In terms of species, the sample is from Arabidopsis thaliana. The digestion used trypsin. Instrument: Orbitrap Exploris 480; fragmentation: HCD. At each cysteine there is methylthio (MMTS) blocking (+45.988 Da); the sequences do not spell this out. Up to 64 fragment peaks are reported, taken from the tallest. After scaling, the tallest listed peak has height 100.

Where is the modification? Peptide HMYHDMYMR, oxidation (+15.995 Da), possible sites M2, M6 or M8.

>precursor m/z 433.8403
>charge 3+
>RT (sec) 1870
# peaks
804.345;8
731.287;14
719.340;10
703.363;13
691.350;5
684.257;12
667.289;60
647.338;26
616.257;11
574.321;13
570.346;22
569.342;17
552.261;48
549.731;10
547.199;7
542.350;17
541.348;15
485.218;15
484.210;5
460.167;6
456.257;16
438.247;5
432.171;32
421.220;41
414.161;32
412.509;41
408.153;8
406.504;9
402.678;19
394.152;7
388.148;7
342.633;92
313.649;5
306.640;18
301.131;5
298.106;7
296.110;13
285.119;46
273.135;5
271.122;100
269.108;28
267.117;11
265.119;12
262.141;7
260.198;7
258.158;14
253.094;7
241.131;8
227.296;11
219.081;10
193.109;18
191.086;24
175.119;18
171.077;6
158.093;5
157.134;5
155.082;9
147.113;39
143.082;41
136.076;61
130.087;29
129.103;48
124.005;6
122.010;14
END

Judged by b6++ at 408.153 and y3+ at 485.218, the fit is to M8 and not to M6. The site that agrees with b4++ at 285.119, b5++ at 342.633 and b3+ at 432.171 is M8 and not M2. The modification is located at M8, i.e. HMYHDMYM[Oxidation]R.

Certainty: very strong
Annotation: {"136.076": "immonium Y", "158.093": "y1-NH3+", "175.119": "y1+", "258.158": "y2-CH4SO+", "269.108": "b2+", "285.119": "b4++", "342.633": "b5++", "408.153": "b6++", "412.509": "precursor-CH4SO+++", "414.161": "b3-H2O+", "421.220": "y3-CH4SO+", "432.171": "b3+", "485.218": "y3+", "547.199": "int. MYHD", "552.261": "y4-CH4SO+", "616.257": "y4+", "667.289": "y5-CH4SO+", "684.257": "b5+", "731.287": "y5+", "804.345": "y6-CH4SO+"}